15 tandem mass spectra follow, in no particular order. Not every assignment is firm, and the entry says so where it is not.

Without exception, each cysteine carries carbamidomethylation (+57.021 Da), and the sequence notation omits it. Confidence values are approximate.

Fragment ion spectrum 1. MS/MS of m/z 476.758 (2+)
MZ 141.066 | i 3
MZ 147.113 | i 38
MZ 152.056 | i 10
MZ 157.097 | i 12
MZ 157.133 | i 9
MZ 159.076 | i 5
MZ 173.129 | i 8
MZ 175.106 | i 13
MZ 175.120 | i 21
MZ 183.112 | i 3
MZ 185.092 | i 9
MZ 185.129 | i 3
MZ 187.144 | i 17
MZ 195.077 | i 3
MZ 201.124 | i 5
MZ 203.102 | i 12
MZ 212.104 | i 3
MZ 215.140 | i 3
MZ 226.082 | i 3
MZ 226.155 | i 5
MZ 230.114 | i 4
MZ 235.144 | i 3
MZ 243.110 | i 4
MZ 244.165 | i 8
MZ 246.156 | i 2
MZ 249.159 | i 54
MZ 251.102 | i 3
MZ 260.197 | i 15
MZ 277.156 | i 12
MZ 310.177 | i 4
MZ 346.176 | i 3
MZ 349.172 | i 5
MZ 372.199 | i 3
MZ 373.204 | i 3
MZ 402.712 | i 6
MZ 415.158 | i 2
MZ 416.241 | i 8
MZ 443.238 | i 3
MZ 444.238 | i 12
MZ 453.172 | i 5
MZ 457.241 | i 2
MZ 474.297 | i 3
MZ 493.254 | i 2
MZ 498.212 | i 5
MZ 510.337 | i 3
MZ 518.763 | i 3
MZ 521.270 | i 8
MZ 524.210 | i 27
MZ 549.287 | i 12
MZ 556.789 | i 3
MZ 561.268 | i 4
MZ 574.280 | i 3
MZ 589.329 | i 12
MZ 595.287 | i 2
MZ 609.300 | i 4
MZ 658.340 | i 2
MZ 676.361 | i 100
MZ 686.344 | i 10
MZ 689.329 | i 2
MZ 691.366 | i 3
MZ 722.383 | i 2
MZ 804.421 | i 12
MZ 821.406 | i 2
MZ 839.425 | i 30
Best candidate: not identified

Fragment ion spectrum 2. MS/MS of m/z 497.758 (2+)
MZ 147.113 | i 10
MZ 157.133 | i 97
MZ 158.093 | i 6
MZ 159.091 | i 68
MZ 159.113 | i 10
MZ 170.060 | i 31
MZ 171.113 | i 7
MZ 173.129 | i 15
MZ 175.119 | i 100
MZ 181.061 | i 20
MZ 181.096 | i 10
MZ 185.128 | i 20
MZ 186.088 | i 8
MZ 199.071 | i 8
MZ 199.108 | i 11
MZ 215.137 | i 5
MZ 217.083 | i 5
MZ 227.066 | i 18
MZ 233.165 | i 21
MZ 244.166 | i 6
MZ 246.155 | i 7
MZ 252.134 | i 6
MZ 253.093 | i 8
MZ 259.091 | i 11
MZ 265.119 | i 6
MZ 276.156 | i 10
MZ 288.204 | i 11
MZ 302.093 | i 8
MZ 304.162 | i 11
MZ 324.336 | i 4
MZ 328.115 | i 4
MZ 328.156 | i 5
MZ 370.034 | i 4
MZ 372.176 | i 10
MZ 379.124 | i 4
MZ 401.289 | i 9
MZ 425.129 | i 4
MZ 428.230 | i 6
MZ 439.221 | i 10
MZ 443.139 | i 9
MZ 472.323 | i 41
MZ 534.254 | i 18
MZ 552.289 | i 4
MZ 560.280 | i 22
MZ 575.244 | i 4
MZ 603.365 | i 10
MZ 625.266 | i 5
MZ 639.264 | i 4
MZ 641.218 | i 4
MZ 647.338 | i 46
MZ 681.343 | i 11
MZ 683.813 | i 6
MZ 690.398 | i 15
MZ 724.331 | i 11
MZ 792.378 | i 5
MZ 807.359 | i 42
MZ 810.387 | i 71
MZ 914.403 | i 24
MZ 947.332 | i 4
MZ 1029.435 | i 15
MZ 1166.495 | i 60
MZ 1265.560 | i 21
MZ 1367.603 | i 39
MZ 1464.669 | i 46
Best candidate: ALEELYEK
Match confidence: likely, 65%
Not ruled out: other, long shot, 35%
Interpreted peaks:
y1 +K	147.113
y2 +E	276.156
y3 +Y	439.221
y5 +EL	681.343
y6 +E	810.387
b2 +AL	185.128
y6-H2O	792.378
a2	157.133
int. LEE	372.176

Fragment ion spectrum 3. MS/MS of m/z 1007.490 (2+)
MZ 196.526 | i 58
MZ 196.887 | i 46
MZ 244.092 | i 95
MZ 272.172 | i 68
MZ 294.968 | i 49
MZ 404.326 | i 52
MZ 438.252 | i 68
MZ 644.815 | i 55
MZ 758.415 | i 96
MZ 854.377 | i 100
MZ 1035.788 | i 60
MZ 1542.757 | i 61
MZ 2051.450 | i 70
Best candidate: GEGLDPAMDWLANQLQQK
Match confidence: toss-up, 60%
Not ruled out: other, toss-up, 40%
Interpreted peaks:
y6	758.415
y13	1542.757
b3 +GEG	244.092

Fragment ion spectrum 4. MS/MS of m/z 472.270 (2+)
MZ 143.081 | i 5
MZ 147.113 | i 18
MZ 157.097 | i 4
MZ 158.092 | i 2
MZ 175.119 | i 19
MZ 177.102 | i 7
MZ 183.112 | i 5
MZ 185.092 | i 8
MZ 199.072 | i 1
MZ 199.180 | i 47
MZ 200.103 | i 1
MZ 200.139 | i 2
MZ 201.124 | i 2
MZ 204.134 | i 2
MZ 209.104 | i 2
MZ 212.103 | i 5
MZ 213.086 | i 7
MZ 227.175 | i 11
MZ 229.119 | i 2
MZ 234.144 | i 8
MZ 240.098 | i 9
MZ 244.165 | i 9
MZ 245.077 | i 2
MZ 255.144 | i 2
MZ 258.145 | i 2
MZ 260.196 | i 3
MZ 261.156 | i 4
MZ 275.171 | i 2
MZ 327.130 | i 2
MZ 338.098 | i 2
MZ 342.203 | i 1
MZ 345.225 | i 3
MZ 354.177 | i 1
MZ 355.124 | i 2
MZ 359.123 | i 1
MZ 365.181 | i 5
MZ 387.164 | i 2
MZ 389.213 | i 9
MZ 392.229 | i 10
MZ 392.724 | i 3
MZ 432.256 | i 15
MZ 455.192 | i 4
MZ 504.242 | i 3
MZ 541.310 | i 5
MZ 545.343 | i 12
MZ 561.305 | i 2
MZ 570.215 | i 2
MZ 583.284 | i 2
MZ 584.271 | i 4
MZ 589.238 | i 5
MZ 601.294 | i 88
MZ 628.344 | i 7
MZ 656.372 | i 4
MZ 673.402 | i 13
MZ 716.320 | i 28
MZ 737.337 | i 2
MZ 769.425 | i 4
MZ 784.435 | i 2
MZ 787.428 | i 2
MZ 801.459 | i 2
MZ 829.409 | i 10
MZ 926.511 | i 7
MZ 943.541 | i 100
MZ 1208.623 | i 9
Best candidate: AAQQLSAVR
Match confidence: very likely, 95%
Theoretical neutral mass: 942.5247 Da
Explained intensity: 17%
From protein: TAF6 C-terminal HEAT repeat domain-containing protein (taf-6.2, Q965Y0)
Protein positions: 794-802
Interpreted peaks:
y1 +R	175.119
y3 +AV	345.225
y4 +S	432.256
y5 +L	545.343
y6 +Q	673.402
y7 +Q	801.459
b2 +AA	143.081
b8	769.425
y1-NH3	158.092
y6-NH3	656.372
y7-NH3	784.435
y7-H2O(2+)	392.229
y7-NH3(2+)	392.724

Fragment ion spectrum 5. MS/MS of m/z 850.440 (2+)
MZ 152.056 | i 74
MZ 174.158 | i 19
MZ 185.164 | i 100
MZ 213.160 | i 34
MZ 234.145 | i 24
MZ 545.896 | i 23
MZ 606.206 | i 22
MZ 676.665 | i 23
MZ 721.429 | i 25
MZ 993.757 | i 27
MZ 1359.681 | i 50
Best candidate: IVQTCTFELFNSIK
Match confidence: toss-up, 60%
Not ruled out: other, toss-up, 40%
Interpreted peaks:
y6	721.429
y11	1359.681
b2 +IV	213.160
a2	185.164

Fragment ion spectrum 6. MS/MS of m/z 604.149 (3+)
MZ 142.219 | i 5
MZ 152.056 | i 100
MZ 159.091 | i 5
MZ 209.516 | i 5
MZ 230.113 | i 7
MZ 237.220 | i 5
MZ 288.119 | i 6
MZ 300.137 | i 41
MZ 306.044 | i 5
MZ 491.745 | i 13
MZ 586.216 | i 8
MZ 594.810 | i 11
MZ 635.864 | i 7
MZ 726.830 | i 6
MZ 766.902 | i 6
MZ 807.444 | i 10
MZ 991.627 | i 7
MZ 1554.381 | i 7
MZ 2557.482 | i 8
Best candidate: no reliable match

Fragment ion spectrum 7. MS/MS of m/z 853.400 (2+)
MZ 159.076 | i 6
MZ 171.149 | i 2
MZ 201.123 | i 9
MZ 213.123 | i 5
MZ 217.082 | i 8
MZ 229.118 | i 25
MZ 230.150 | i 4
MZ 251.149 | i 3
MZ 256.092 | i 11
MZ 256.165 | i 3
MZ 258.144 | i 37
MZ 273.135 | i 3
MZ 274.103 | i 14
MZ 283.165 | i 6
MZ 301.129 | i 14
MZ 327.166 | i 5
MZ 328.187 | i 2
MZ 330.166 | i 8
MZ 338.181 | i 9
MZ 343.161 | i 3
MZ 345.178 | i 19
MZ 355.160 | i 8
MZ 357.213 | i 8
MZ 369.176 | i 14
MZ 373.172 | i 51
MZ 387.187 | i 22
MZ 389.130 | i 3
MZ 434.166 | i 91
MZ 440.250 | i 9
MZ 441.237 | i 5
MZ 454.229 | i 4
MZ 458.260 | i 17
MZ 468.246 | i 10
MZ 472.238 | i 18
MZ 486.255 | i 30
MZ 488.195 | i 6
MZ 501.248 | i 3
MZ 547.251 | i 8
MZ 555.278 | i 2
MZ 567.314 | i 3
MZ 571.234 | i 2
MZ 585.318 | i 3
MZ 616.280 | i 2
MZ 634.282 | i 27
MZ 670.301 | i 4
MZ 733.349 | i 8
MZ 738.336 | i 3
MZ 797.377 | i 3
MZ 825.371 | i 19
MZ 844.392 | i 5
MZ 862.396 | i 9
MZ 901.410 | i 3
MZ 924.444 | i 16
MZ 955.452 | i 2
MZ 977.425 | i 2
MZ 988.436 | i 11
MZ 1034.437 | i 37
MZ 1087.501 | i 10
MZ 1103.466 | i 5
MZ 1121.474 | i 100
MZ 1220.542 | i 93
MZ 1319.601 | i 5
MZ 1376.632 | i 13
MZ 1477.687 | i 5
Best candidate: none found

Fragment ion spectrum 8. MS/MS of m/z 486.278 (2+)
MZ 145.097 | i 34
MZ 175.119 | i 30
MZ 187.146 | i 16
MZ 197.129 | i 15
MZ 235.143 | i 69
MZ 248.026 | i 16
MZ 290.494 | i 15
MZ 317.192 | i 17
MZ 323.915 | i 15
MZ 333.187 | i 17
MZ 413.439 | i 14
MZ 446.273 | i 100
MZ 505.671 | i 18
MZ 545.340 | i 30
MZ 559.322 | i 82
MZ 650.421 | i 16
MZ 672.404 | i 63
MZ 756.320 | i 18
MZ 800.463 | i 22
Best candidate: unknown

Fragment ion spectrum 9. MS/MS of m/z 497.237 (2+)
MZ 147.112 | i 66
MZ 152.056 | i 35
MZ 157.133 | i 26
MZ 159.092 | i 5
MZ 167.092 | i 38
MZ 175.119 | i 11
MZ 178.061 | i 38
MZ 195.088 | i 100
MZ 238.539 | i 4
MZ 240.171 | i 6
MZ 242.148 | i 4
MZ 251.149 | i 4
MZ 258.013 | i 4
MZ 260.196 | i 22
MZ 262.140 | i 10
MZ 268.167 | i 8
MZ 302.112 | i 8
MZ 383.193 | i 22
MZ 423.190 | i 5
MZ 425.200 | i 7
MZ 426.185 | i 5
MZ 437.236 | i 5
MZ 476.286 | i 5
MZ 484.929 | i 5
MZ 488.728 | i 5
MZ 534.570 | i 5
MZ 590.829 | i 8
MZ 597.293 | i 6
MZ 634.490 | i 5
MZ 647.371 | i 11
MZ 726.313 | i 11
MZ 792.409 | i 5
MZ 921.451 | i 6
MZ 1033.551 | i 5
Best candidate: unknown

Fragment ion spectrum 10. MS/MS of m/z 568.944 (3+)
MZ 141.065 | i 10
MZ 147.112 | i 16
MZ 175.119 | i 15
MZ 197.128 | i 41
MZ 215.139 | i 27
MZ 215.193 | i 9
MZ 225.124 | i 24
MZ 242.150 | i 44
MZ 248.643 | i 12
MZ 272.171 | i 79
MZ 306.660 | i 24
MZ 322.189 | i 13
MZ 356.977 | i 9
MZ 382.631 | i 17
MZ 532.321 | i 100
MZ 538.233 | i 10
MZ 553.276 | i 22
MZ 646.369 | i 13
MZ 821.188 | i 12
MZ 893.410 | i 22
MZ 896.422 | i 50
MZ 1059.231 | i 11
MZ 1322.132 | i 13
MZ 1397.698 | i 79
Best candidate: no peptide assigned

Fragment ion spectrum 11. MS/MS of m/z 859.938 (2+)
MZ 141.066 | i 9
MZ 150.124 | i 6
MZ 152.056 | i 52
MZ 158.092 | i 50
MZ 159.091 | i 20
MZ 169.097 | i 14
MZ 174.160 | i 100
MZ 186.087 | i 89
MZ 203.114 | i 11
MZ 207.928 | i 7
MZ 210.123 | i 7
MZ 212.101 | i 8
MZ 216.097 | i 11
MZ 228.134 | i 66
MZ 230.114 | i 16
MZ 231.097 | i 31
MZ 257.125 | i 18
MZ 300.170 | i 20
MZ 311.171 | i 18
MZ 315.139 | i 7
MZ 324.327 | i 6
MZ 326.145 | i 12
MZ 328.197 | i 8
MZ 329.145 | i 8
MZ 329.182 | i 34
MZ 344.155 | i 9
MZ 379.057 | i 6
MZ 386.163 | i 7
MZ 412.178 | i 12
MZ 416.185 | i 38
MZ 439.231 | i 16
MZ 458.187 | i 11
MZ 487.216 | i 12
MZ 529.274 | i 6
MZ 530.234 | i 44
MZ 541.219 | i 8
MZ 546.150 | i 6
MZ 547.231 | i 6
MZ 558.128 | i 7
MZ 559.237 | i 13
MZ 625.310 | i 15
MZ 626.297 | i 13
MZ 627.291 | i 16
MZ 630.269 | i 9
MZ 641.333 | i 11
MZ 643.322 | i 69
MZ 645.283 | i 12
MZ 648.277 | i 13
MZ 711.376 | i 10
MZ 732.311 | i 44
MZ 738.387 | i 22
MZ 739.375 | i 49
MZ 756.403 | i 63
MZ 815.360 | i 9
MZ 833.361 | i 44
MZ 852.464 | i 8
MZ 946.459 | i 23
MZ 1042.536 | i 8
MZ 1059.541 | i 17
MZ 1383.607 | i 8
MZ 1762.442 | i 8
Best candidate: no reliable match

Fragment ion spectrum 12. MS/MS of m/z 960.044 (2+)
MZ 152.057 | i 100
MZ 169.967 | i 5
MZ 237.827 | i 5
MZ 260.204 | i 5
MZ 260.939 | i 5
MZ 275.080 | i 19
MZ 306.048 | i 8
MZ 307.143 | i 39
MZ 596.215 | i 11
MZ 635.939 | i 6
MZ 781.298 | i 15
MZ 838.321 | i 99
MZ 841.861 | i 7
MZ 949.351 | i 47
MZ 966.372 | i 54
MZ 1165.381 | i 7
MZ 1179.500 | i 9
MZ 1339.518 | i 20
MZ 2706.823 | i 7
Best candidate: no confident match

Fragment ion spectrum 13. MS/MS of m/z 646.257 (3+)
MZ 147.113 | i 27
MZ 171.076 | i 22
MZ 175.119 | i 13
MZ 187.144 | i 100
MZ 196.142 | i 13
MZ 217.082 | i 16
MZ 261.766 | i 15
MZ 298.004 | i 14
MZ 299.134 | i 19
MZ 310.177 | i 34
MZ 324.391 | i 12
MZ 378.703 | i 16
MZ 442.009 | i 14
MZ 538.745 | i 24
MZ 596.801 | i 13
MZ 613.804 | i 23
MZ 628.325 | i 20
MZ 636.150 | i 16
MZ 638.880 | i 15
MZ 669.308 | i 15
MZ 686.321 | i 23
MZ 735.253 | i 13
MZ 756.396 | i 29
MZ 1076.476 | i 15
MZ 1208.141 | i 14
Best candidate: no confident match

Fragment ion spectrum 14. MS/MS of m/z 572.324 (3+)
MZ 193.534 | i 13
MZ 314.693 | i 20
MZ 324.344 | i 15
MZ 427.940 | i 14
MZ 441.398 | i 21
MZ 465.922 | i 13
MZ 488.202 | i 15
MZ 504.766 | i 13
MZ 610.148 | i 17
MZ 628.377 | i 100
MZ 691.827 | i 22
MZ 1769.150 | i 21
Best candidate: no confident match

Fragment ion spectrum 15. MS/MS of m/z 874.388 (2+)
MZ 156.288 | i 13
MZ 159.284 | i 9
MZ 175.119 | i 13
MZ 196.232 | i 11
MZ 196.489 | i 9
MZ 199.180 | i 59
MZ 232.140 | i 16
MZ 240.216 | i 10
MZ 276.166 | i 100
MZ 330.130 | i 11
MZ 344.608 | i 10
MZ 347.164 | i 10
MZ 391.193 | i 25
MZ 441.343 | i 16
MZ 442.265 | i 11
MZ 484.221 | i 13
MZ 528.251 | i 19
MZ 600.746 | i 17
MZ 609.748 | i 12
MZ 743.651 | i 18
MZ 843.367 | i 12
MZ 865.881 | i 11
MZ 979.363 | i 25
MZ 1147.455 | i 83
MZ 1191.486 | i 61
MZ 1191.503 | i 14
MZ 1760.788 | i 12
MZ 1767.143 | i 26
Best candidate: unassigned

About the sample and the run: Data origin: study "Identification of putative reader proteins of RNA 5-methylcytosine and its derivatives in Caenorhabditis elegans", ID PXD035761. The biological source of the sample is Caenorhabditis elegans. Whole-worm lysate pulldown with biotinylated modified RNA baits; TCEP reduction, iodoacetamide alkylation, Lys-C/trypsin digestion, C18 desalting; nano RP-LC (50 cm EASY-Spray C18, 4 h gradient) on Q Exactive, DDA top-15 HCD; MaxQuant, iBAQ. Proteins were cut into peptides with trypsin. Instrument | Q Exactive. The software merged each recognised isotope cluster into one peak at charge 1.